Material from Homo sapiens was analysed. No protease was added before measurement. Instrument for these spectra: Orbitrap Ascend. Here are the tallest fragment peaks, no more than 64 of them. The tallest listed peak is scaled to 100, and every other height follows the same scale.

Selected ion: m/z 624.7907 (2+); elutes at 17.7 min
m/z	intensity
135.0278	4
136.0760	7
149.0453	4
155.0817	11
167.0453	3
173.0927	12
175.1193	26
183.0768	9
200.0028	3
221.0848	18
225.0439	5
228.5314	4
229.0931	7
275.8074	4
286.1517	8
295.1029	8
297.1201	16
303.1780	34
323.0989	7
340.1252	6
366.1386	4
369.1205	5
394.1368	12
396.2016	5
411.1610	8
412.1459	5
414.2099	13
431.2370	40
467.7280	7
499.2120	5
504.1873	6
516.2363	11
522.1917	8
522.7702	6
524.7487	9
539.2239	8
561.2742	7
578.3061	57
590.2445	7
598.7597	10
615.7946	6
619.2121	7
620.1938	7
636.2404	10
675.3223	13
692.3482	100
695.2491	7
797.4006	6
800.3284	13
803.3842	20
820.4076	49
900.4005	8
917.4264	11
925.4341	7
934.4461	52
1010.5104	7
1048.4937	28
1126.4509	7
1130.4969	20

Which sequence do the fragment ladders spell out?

The precursor m/z of 624.7907 at charge 2+ translates to a neutral mass of 1247.567 Da.

y series, reading in from the C-terminus, initial value water plus a proton (19.018):
y1 175.1193: +156.1015 = R
y2 303.1780: +128.0587 = Q
y3 431.2370: +128.0590 = Q
y4 578.3061: +147.0691 = F
y5 692.3482: +114.0421 = N
y6 820.4076: +128.0594 = Q
y7 934.4461: +114.0385 = N
y8 1048.4937: +114.0476 = N
Last y ion to MH+: 200.08 = a gap consistent with A + E, or C + P

Result: [200.08 Da]NNQNFQQR, incomplete where a mass is shown.

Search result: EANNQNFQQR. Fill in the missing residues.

200.08: EA, 200.080 by calculation
Its calculated mass is 1247.564 Da, and the precursor gives 1247.567.

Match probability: 99%
What each peak is:
ion	m/z
y1	175.1193
y2	303.1780
y3	431.2370
y4	578.3061
y5	692.3482
y6	820.4076
y7	934.4461
y7 2+	467.7280
y8	1048.4937
y8 2+	524.7487
y2-NH3	286.1517
y3-NH3	414.2099
y4-NH3	561.2742
y5-NH3	675.3223
y6-NH3	803.3842
y7-NH3	917.4264
y8-NH3 2+	516.2363
b2-H2O	183.0768
b3-H2O	297.1201
b4-H2O	411.1610
b4-NH3	412.1459
b5-H2O	539.2239
b7-H2O	800.3284
a2	173.0927
int(NN)	229.0931